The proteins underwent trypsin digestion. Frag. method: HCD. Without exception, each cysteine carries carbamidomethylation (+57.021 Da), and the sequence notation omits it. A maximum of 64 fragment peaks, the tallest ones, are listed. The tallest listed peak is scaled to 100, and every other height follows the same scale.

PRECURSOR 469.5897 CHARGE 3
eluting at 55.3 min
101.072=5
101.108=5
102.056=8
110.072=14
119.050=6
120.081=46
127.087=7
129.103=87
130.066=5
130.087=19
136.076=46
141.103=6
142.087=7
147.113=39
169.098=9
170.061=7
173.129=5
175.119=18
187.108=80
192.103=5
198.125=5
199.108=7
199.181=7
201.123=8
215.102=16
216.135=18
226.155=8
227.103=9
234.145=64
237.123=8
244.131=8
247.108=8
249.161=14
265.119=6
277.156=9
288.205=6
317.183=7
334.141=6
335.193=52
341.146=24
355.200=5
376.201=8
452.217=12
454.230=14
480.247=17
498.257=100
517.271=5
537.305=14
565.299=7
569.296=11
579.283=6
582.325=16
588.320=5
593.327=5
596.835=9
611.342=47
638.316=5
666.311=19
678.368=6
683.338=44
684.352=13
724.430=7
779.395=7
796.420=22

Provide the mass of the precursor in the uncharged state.
A neutral mass of 1405.747 Da follows from (m/z − 1.00728) × 3.

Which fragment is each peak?
147.113: y1, 234.145: y2, 335.193: y3, 498.257: y4, 611.342: y5, 724.430: y6, 596.835: y10++, 215.102: b2, 569.296: b5, 683.338: b6, 796.420: b7, 129.103: y1-H2O, 130.087: y1-NH3, 216.135: y2-H2O, 317.183: y3-H2O, 480.247: y4-H2O, 593.327: y5-H2O, 588.320: y10-NH3++, 666.311: b6-NH3, 779.395: b7-NH3, 187.108: a2, 199.108: PE-CO internal, 226.155: KP internal, 227.103: PE internal, 237.123: YT-CO internal, 247.108: YT-H2O internal, 249.161: LY-CO internal, 265.119: YT internal, 277.156: LY internal, 341.146: PEN internal, 355.200: KPE internal, 454.230: PENL internal, 101.108: imm(K), 102.056: imm(E), 136.076: imm(Y)

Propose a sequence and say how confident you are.
DVKPENLLYTSK, probability 99%